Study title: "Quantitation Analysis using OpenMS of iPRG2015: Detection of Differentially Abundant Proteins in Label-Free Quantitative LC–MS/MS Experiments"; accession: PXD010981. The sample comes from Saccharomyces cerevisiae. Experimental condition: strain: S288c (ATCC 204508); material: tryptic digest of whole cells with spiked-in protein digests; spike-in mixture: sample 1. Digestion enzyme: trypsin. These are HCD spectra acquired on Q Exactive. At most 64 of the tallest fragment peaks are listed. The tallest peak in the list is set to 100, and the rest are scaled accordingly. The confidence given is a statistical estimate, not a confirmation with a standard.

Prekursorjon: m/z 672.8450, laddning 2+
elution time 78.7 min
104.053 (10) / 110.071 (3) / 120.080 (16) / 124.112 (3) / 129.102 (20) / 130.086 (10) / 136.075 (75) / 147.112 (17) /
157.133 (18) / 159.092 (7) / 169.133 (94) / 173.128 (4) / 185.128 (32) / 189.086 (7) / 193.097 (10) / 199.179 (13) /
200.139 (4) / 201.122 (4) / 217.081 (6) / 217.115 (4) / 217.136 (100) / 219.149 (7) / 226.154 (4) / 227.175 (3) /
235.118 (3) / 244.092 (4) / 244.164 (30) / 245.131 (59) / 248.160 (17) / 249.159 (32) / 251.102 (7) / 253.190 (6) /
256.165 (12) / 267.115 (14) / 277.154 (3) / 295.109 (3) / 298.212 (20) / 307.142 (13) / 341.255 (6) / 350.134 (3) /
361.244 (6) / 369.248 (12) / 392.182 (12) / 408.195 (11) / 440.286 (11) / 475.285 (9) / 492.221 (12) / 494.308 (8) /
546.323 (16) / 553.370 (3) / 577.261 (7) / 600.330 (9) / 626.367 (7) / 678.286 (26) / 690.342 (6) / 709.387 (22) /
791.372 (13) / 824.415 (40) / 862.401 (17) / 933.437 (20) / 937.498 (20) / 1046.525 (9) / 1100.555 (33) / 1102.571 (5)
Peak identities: y1 +K 147.112, y2 +T 248.160, y3 +L 361.244, y4 +N 475.285, y5 +A 546.323, y6 +Y 709.387, y7 +D 824.415, y8 +I 937.498, y9 +Y 1100.555, b2 +IM 245.131, b3 +Y 408.195, y1-H2O 129.102, y1-NH3 130.086, a2 217.136, int YI-CO 249.159, int MY-CO 267.115, int YI 277.154, int MY 295.109, int DYA 350.134, int YID 392.182, immonium M 104.053, immonium Y 136.075
Likeliest peptide: IMYIDYANLTK (99%)
Mods: none; Molecular formula: C62H97N13O18S; Theoretical neutral mass: 1343.6795 Da; Explained intensity: 51%; Protein: Pyruvate kinase 2 (PYK2, P52489); Position in protein: 127-137; Order taken from the database: I1-M2